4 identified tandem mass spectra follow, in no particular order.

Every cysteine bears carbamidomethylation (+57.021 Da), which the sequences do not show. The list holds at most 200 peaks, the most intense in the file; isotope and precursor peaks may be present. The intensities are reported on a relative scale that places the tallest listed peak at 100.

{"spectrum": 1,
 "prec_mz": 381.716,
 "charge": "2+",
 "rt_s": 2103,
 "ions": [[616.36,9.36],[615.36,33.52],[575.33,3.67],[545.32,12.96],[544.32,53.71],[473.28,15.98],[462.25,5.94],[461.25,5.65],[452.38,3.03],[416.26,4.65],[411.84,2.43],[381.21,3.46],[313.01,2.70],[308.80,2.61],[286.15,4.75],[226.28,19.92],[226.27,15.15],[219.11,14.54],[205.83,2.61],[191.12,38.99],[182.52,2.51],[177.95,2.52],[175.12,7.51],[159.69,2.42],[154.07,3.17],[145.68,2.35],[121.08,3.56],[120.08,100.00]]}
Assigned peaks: immonium F (120.08) | immonium F M+1 (121.08) | y1 (175.12) | a2 (191.12) | b2 (219.11) | y2-NH3 (286.15) | y3 (416.26) | y4 (473.28) | y5 (544.32) | y5 M+1 (545.32) | y6 (615.36) | y6 M+1 (616.36)
Proposed peptide: FAAGLQR
Probability: 0.98
Lower-ranked matches: none in contention

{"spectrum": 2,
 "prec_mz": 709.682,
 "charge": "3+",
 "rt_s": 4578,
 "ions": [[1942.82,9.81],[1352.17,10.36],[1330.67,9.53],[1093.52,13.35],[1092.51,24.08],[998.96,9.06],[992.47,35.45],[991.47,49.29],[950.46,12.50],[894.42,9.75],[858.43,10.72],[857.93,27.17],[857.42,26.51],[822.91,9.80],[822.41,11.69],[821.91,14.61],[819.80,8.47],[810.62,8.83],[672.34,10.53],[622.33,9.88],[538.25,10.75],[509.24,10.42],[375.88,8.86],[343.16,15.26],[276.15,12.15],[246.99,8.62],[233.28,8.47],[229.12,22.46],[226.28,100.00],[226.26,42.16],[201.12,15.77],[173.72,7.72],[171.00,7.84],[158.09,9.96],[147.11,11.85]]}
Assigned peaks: y1 (147.11) | a2 (201.12) | b2 (229.12) | y2 (276.15) | b3 (343.16) | y4 (538.25) | y16^2 (821.91) | y16^2 M+1 (822.41) | y16^2 M+2 (822.91) | y17^2 (857.42) | y17^2 M+1 (857.93) | y17^2 M+2 (858.43) | y8 (894.42) | y9 (991.47) | y9 M+1 (992.47) | y20-NH3^2 (998.96) | y10 (1092.51) | y10 M+1 (1093.52)
Proposed peptide: LDNAAGSGVHLTPGGLEFDEK
Probability: 0.99
Lower-ranked matches: none in contention

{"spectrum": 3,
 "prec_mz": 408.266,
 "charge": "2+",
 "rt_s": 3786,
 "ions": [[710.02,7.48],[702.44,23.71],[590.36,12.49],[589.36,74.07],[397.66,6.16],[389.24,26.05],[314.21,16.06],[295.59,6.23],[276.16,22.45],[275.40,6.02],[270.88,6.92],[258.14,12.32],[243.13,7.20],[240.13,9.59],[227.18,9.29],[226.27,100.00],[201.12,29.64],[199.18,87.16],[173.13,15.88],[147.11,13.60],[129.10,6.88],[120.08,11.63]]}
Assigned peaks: y1-H2O (129.10) | y1 (147.11) | internal IS-CO (173.13) | a2 (199.18) | internal IS (201.12) | b2 (227.18) | internal LE (243.13) | y2-H2O (258.14) | y2 (276.16) | b3 (314.21) | y3 (389.24) | y5 (589.36) | y5 M+1 (590.36) | y6 (702.44)
Proposed peptide: LISILEK
Probability: 0.95
Lower-ranked matches: none in contention

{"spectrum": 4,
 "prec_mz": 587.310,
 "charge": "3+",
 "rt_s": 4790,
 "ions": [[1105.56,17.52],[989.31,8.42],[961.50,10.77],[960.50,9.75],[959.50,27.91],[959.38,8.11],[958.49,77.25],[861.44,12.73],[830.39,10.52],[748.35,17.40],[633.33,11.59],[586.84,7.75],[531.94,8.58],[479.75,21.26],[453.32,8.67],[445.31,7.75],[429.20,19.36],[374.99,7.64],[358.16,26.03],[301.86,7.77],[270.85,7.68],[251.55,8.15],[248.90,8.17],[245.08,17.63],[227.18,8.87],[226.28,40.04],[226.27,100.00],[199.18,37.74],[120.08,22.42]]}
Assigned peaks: immonium F (120.08) | a2 (199.18) | b2 (227.18) | internal DE (245.08) | internal IDE (358.16) | internal DELA (429.20) | y8^2 (479.75) | y5 (633.33) | y6 (748.35) | y7 (861.44) | y8 (958.49) | y8 M+1 (959.50) | y8 M+2 (960.50) | y8 M+3 (961.50) | y9 (1105.56)
Proposed peptide: IIDELAFPIDTNDRK
Probability: 0.90
Lower-ranked matches: none in contention

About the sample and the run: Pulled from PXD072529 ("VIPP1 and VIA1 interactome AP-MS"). The study's record names Synechocystis sp. PCC 6803 and Chlamydomonas reinhardtii. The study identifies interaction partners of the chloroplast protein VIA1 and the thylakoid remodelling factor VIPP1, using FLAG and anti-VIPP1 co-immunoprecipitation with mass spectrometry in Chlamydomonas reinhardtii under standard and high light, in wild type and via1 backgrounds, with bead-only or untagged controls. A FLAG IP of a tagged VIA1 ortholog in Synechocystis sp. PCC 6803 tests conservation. Digitonin lysis, anti-VIPP1 (Protein A Dynabeads) or anti-FLAG M2 immunoprecipitation, SDS-PAGE, in-gel reduction, alkylation and trypsin digestion; nano-LC C18 with Orbitrap Exploris 480 FAIMS DDA or Orbitrap Astral DIA. Experimental condition: extract: co-immunoprecipitation eluate, in-gel trypsin digest. Digestion was done with trypsin. Note that fragmentation was by HCD.